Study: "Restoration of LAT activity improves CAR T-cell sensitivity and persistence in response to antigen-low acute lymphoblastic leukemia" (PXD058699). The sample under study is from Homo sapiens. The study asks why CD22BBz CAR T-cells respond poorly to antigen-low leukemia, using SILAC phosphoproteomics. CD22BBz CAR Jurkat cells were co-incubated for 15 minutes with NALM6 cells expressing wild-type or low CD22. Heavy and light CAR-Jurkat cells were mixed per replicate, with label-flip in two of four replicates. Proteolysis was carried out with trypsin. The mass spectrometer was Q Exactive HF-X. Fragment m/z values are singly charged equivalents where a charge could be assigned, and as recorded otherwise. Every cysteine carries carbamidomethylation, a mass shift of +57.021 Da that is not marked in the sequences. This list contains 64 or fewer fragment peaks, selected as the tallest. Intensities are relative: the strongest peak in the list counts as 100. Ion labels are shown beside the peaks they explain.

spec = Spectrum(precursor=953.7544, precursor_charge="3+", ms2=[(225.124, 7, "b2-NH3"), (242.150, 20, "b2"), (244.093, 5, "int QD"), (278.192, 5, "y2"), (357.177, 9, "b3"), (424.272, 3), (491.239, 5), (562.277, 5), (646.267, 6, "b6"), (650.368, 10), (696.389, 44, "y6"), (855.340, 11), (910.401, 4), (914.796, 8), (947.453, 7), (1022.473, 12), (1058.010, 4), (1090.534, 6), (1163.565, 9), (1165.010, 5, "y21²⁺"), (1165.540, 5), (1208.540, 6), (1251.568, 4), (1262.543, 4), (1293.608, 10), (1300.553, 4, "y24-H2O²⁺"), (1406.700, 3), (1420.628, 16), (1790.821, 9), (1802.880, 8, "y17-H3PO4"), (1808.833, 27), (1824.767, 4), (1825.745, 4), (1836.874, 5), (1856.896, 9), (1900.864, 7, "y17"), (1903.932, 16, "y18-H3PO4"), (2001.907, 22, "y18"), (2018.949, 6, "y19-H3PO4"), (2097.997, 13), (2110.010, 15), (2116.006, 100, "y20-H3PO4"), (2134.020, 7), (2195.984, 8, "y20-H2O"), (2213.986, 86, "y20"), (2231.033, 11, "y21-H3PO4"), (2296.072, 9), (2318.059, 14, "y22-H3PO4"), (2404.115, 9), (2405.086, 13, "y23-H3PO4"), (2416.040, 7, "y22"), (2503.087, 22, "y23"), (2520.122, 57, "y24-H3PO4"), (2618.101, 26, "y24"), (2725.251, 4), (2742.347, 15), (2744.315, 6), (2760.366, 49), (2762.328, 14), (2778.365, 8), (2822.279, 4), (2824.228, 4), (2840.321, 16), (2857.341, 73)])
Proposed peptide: LQDSSDPDTGSEEEGSSR[Label:13C(6)]LS[Phospho]PPHSPR[Label:13C(6)]
Match confidence: fair
Other contenders: LQDSSDPDTGSEEEGSS[Phospho]R[Label:13C(6)]LSPPHSPR[Label:13C(6)] - speculative; LQDSSDPDTGSEEEGS[Phospho]SR[Label:13C(6)]LSPPHSPR[Label:13C(6)] - speculative; LQDSSDPDTGS[Phospho]EEEGSSR[Label:13C(6)]LSPPHSPR[Label:13C(6)] - speculative
Protein: Rho guanine nucleotide exchange factor 2 (ARHGEF2, Q92974)
Observed mass: 2858.241 Da